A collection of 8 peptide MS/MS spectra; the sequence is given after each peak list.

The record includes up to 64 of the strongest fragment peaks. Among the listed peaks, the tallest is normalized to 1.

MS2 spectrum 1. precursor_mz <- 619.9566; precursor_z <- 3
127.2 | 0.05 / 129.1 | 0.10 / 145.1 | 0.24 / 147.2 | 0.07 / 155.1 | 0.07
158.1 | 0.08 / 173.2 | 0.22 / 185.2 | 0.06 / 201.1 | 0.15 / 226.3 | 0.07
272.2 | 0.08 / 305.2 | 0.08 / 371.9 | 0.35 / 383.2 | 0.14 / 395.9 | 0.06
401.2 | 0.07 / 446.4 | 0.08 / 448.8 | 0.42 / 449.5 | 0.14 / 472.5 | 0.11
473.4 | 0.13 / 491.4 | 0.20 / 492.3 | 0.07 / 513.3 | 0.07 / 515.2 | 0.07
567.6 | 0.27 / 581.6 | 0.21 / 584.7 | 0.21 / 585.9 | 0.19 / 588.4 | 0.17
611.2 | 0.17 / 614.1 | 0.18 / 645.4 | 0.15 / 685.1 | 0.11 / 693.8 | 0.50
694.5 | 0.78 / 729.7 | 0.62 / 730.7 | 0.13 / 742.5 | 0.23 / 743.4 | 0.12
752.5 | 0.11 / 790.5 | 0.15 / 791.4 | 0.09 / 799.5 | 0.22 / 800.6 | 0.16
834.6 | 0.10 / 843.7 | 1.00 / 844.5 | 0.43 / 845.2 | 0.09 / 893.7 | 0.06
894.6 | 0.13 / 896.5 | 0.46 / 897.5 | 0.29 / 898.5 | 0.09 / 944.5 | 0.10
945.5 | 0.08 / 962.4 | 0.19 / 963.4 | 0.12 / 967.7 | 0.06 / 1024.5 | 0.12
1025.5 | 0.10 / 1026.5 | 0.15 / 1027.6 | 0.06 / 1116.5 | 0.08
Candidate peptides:
* ATC[+125.0477]APQHGAPGPGPADASK, 0.90
What each peak is: 147.2 (y1) | 305.2 (y3) | 491.4 (y5) | 588.4 (y6) | 645.4 (y7) | 742.5 (y8) | 371.9 (y8++) | 799.5 (y9) | 896.5 (y10) | 448.8 (y10++) | 967.7 (y11) | 1024.5 (y12) | 581.6 (y13++) | 693.8 (y15++) | 729.7 (y16++) | 843.7 (y17++) | 173.2 (b2) | 401.2 (b3) | 446.4 (b8++) | 962.4 (b9) | 1116.5 (b11) | 383.2 (b3-H2O) | 944.5 (b9-H2O) | 145.1 (a2) | 834.6 (b7 or y17-H2O++) | 614.1 (precursor-H2O+++) | 492.3 (y5 iso1) | 743.4 (y8 iso1) | 897.5 (y10 iso1) | 963.4 (b9 iso1)

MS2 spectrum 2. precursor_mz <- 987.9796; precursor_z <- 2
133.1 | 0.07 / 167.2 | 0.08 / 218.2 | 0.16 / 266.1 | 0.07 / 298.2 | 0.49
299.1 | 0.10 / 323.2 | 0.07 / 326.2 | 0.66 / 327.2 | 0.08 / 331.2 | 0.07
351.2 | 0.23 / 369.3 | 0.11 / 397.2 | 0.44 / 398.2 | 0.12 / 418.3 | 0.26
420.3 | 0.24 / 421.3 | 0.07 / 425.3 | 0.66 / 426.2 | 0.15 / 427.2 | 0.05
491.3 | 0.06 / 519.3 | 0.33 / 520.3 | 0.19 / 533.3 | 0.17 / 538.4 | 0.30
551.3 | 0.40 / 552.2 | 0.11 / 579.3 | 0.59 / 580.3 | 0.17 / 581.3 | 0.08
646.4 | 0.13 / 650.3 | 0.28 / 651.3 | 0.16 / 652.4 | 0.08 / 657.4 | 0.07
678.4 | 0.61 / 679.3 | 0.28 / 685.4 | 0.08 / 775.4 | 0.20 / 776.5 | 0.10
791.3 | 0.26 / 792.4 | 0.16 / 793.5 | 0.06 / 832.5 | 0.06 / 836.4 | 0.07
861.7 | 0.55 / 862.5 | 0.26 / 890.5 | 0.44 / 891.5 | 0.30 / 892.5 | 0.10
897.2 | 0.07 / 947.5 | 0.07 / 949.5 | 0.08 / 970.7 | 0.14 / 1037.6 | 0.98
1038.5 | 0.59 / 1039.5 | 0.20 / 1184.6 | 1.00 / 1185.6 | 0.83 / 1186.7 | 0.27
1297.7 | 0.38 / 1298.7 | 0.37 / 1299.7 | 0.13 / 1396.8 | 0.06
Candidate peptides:
* [-17.0265]-QAAPC[+125.0477]VLFFDELDSIAK, 0.90
What each peak is: 218.2 (y2) | 331.2 (y3) | 418.3 (y4) | 533.3 (y5) | 646.4 (y6) | 775.4 (y7) | 890.5 (y8) | 1037.6 (y9) | 519.3 (y9++) | 1184.6 (y10) | 1297.7 (y11) | 1396.8 (y12) | 861.7 (y14++) | 897.2 (y15++) | 351.2 (b4) | 579.3 (b5) | 678.4 (b6) | 791.3 (b7) | 323.2 (a4) | 551.3 (a5) | 650.3 (a6) | 580.3 (b5 iso1) | 679.3 (b6 iso1) | 776.5 (y7 iso1) | 792.4 (b7 iso1) | 891.5 (y8 iso1) | 1038.5 (y9 iso1) | 1185.6 (y10 iso1) | 1298.7 (y11 iso1)

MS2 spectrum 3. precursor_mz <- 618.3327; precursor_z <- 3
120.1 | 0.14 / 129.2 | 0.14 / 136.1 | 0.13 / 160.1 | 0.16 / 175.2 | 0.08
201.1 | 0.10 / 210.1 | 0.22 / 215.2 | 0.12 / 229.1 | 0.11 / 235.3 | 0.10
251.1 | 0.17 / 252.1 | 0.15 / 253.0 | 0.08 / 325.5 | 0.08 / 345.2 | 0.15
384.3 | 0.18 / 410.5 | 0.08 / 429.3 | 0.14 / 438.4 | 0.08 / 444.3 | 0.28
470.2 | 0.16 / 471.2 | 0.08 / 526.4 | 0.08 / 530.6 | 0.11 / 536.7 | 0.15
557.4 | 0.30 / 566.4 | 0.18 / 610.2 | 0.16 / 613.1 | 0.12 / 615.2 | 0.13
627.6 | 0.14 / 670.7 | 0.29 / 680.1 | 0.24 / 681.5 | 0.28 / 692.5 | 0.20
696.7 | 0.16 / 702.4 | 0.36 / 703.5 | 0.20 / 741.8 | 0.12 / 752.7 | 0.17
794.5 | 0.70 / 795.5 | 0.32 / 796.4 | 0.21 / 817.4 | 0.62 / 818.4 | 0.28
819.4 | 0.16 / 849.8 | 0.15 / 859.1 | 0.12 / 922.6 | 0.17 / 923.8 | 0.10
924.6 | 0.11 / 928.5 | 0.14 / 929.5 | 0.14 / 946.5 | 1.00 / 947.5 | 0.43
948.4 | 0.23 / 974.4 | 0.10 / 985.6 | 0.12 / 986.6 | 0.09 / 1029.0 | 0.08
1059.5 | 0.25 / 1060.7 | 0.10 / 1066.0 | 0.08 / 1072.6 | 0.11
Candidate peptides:
* VEKIPGGIIEDSC[+125.0477]VLR, 0.90
What each peak is: 175.2 (y1) | 702.4 (y5) | 817.4 (y6) | 946.5 (y7) | 1059.5 (y8) | 530.6 (y8++) | 692.5 (y12++) | 229.1 (b2) | 681.5 (b7) | 794.5 (b8) | 928.5 (y7-H2O) | 201.1 (a2) | 615.2 (y10++ or y4) | 703.5 (y5 iso1) | 795.5 (b8 iso1) | 818.4 (y6 iso1) | 947.5 (y7 iso1) | 1060.7 (y8 iso1)

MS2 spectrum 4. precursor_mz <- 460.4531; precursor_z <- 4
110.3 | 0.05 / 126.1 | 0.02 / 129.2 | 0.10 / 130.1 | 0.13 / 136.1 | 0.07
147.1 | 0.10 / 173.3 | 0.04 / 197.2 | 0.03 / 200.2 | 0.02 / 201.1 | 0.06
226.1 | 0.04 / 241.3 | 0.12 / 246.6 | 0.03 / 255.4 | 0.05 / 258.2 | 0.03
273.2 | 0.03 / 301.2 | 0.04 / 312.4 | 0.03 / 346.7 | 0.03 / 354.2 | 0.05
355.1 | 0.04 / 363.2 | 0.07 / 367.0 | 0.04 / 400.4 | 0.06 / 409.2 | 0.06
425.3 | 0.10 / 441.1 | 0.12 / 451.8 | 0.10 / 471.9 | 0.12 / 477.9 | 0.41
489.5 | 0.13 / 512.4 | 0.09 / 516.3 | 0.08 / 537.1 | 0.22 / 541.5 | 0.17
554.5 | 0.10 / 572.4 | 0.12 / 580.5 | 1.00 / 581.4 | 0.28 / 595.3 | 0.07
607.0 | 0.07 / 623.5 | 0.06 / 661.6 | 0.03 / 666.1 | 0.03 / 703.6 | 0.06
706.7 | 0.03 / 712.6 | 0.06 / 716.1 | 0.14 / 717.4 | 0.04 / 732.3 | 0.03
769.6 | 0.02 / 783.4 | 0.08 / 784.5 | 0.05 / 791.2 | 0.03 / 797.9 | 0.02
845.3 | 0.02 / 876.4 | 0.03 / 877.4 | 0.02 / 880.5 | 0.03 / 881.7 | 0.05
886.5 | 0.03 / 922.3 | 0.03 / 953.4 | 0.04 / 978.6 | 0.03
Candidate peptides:
* HYAHTDC[+125.0477]PGHADYVK, 0.90
What each peak is: 147.1 (y1) | 409.2 (y3) | 595.3 (y5) | 732.3 (y6) | 886.5 (y8) | 301.2 (b2) | 953.4 (b7) | 554.5 (b9++) | 716.1 (b12++) | 129.2 (y1-H2O) | 130.1 (y1-NH3) | 273.2 (a2) | 136.1 (imm. Y)

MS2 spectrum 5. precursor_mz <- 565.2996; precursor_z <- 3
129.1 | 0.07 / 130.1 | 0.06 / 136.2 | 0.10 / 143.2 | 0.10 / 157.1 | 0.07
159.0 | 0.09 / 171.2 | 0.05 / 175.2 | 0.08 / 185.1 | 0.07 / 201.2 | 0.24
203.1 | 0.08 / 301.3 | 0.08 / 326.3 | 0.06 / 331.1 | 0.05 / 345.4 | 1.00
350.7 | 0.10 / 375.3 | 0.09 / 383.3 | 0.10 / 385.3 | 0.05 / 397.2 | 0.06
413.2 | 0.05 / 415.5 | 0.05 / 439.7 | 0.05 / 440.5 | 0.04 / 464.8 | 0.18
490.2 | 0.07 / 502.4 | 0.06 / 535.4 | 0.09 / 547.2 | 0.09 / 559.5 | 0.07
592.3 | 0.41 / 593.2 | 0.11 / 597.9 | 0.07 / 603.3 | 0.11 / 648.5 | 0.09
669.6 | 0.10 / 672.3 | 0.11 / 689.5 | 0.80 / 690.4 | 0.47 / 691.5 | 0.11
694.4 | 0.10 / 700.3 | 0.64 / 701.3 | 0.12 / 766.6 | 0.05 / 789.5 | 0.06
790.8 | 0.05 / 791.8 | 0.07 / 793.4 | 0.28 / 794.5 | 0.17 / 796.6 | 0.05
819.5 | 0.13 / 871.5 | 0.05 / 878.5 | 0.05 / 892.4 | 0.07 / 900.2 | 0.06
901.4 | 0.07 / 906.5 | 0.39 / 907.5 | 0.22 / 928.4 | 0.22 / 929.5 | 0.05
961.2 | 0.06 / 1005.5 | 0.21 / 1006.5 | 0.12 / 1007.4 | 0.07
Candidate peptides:
* LC[+125.0477]SAHGVLVPGGFGVR, 0.90
What each peak is: 175.2 (y1) | 331.1 (y3) | 535.4 (y5) | 592.3 (y6) | 689.5 (y7) | 345.4 (y7++) | 901.4 (y9) | 597.9 (y12++) | 694.4 (b6) | 793.4 (b7) | 397.2 (b7++) | 906.5 (b8) | 1005.5 (b9) | 157.1 (y1-H2O) | 672.3 (y7-NH3) | 593.2 (y6 iso1) | 690.4 (y7 iso1) | 794.5 (b7 iso1) | 907.5 (b8 iso1) | 1006.5 (b9 iso1)

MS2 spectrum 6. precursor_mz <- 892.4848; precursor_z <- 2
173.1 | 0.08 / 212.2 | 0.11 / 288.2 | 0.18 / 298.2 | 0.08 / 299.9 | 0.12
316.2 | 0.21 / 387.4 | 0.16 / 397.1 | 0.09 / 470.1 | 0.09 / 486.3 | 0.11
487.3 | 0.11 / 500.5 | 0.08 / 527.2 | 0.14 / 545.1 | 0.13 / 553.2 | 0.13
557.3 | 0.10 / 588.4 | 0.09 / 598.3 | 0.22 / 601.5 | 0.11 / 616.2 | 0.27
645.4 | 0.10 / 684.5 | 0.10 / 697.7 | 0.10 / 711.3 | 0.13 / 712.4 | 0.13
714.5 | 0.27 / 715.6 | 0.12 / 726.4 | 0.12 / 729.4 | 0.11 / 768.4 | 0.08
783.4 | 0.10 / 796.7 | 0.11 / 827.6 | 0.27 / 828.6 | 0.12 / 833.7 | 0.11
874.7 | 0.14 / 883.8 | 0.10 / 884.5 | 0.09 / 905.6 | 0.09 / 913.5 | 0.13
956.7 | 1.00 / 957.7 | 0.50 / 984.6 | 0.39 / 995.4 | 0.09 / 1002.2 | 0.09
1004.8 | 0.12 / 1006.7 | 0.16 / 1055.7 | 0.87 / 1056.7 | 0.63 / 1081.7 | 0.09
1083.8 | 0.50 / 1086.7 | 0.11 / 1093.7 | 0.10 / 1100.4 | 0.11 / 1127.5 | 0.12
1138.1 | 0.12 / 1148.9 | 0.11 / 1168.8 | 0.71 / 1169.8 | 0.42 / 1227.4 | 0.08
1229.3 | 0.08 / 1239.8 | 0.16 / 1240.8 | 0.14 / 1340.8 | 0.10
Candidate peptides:
* SC[+125.0477]QTALVEILDVIVR, 0.90
What each peak is: 387.4 (y3) | 486.3 (y4) | 601.5 (y5) | 714.5 (y6) | 827.6 (y7) | 956.7 (y8) | 1055.7 (y9) | 1168.8 (y10) | 1239.8 (y11) | 1340.8 (y12) | 316.2 (b2) | 616.2 (b5) | 729.4 (b6) | 298.2 (b2-H2O) | 527.2 (b4-H2O) | 598.3 (b5-H2O) | 711.3 (b6-H2O) | 712.4 (b6-NH3) | 288.2 (a2) | 588.4 (a5) | 883.8 (precursor-H2O++) | 715.6 (y6 iso1) | 828.6 (y7 iso1) | 957.7 (y8 iso1) | 1056.7 (y9 iso1) | 1169.8 (y10 iso1) | 1240.8 (y11 iso1)

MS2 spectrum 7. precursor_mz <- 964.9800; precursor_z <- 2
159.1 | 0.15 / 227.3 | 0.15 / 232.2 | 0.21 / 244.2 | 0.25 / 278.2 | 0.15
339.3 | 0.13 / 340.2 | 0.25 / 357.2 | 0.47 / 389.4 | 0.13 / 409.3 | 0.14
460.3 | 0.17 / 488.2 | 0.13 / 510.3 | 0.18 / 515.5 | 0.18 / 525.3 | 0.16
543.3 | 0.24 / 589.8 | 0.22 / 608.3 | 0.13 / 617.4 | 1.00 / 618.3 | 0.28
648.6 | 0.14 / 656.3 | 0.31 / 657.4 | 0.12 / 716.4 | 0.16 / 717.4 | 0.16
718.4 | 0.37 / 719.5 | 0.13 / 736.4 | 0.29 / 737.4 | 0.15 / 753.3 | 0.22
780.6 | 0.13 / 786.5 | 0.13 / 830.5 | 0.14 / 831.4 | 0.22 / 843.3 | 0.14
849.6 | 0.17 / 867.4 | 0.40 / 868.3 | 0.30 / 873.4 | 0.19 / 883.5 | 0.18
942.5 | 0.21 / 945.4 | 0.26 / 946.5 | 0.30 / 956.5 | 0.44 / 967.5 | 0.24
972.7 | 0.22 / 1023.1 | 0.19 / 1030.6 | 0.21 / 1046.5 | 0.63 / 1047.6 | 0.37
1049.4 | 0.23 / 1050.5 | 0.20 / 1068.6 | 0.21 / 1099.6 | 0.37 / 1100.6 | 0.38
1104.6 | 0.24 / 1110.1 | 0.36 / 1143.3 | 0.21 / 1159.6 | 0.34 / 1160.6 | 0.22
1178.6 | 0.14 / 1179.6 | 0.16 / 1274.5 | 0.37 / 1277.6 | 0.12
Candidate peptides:
* ENLWLNLTDGSILC[+125.0477]GR, 0.90
What each peak is: 232.2 (y2) | 460.3 (y3) | 830.5 (y7) | 945.4 (y8) | 1046.5 (y9) | 1159.6 (y10) | 244.2 (b2) | 357.2 (b3) | 543.3 (b4) | 656.3 (b5) | 883.5 (b7) | 1099.6 (b9) | 340.2 (b3-NH3) | 525.3 (b4-H2O) | 753.3 (b6-NH3) | 967.5 (b8-NH3) | 956.5 (precursor-H2O++) | 159.1 (imm. W) | 657.4 (b5 iso1) | 1047.6 (y9 iso1) | 1160.6 (y10 iso1)

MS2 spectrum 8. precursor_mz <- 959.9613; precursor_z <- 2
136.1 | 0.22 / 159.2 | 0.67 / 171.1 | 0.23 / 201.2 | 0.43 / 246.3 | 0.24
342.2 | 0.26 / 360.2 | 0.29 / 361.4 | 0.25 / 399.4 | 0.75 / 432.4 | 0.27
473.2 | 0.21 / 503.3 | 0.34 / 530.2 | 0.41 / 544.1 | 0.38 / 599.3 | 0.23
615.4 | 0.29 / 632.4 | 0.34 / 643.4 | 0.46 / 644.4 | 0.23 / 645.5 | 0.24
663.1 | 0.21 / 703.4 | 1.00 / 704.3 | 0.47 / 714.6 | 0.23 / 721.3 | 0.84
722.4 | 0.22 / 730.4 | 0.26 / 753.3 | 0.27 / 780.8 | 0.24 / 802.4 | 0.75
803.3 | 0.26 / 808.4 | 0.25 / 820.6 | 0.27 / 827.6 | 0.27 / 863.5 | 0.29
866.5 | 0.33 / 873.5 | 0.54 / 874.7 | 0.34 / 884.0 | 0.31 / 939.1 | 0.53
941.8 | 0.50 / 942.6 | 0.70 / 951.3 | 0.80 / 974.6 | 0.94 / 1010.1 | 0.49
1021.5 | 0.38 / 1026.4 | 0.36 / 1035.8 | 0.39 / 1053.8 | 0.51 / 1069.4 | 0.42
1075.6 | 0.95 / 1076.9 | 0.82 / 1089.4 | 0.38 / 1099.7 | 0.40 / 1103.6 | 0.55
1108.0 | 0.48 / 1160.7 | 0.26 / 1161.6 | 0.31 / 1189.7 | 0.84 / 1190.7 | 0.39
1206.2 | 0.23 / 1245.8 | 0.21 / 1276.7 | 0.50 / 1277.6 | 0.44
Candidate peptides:
* AVC[+125.0477]MLSNTTAVAEAWAR, 0.90
What each peak is: 246.3 (y2) | 432.4 (y3) | 503.3 (y4) | 632.4 (y5) | 703.4 (y6) | 802.4 (y7) | 873.5 (y8) | 974.6 (y9) | 1075.6 (y10) | 1189.7 (y11) | 1276.7 (y12) | 171.1 (b2) | 399.4 (b3) | 530.2 (b4) | 643.4 (b5) | 730.4 (b6) | 615.4 (a5 or y5-NH3) | 951.3 (precursor-H2O++) | 159.2 (imm. W) | 644.4 (b5 iso1) | 704.3 (y6 iso1) | 803.3 (y7 iso1) | 874.7 (y8 iso1) | 1190.7 (y11 iso1) | 1277.6 (y12 iso1)

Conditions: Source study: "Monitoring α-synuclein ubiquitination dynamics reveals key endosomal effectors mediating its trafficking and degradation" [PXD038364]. Biological source: Homo sapiens. The proteins underwent trypsin digestion. The fragment scans are low resolution (about ±0.5 m/z).